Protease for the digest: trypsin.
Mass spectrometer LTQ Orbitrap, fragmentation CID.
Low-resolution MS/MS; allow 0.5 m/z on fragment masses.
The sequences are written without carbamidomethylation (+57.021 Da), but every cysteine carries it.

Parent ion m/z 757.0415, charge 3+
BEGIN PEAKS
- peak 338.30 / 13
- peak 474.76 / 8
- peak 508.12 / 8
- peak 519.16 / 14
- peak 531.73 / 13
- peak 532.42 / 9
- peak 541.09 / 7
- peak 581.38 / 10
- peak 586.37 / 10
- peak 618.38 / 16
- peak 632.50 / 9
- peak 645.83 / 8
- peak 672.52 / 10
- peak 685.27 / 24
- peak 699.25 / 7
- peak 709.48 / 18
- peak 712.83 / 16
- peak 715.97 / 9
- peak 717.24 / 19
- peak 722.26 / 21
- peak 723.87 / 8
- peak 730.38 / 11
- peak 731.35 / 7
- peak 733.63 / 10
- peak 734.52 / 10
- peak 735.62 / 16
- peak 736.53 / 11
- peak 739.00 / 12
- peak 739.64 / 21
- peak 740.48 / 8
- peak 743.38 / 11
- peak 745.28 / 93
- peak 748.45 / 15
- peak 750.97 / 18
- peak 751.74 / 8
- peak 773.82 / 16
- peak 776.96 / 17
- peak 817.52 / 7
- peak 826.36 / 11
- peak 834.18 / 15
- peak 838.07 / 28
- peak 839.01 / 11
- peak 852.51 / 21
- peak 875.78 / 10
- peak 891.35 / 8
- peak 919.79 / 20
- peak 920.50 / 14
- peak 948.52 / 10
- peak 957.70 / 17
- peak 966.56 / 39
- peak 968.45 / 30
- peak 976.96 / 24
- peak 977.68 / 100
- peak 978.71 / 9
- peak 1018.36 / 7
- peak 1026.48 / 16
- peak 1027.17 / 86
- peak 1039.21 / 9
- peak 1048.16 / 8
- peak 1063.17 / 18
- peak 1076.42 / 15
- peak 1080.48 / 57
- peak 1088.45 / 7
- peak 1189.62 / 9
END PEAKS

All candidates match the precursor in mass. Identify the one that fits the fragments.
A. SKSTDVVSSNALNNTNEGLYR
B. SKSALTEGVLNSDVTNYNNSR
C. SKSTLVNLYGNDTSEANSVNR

A, SKSTDVVSSNALNNTNEGLYR. b and y ions matched to peaks: 21 for A, 8 for B and 9 for C.

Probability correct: 0.99
Fragment matches: y(2) at 338.30 | y(4) at 508.12 | b(5) at 519.16 | y(9)²⁺ at 541.09 | b(6) at 618.38 | b(7)-H2O at 699.25 | b(14)²⁺ at 709.48 | b(7) at 717.24 | y(13)²⁺ at 733.63 | y(14)²⁺ at 776.96 | y(15)²⁺ at 826.36 | y(7) at 852.51 | y(16)²⁺ at 875.78 | b(9) at 891.35 | y(8)-H2O at 948.52 | y(8) or b(19)²⁺ at 966.56 | y(19)-H2O²⁺ at 1018.36 | y(19)²⁺ at 1027.17 | b(20)²⁺ at 1048.16 | b(11) at 1076.42 | y(9) at 1080.48 | b(12) at 1189.62